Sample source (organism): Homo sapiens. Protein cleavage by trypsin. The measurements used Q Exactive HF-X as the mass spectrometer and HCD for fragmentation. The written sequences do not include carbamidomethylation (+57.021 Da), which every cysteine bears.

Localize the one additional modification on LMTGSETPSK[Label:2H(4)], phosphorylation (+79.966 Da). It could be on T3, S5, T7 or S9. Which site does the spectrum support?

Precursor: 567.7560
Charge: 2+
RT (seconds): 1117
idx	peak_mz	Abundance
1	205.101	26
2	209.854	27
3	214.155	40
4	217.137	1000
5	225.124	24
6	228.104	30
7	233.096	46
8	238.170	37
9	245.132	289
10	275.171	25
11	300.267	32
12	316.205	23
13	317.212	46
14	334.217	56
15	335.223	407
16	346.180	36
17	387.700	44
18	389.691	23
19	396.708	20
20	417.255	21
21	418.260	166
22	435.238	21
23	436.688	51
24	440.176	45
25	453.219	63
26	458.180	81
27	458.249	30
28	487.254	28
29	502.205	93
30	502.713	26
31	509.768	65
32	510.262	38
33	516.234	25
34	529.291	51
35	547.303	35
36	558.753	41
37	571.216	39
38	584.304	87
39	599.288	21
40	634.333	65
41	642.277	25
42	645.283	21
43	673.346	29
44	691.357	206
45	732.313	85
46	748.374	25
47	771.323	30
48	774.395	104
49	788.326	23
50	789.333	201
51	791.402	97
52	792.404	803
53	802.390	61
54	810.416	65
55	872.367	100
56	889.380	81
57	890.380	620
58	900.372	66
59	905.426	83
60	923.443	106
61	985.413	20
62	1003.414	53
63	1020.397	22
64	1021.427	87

Looking at y4 at 516.234 and y5 at 645.283, the match is with T7, not with S5. What is seen for y2 at 238.170 and y3 at 335.223 fits T7 and does not fit S9. The evidence from y4 at 516.234, y6 at 732.313 and y7 at 789.333 fits T7 and not T3. The site turns out to be T7: LMTGSET[Phospho]PSK[Label:2H(4)].

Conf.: very high
Annotated peaks: internal MT-CO = 205.101, a2 = 217.137, internal MT = 233.096, y2 = 238.170, b2 = 245.132, y3-H2O = 317.212, y3 = 335.223, b3 = 346.180, y8-H3PO4 2+ = 396.708, y4-H3PO4 = 418.260, y8-H2O 2+ = 436.688, y9-H2O 2+ = 502.205, y4 = 516.234, y5-H3PO4 = 547.303, p-H2O 2+ = 558.753, y6-H3PO4 = 634.333, y5 = 645.283, y7-H3PO4 = 691.357, y6 = 732.313, y7-H2O = 771.323, y7 = 789.333, y8-H3PO4 = 792.404, y8-H2O = 872.367, y8 = 890.380, y9-H3PO4 = 923.443, y9-H2O = 1003.414, y9 = 1021.427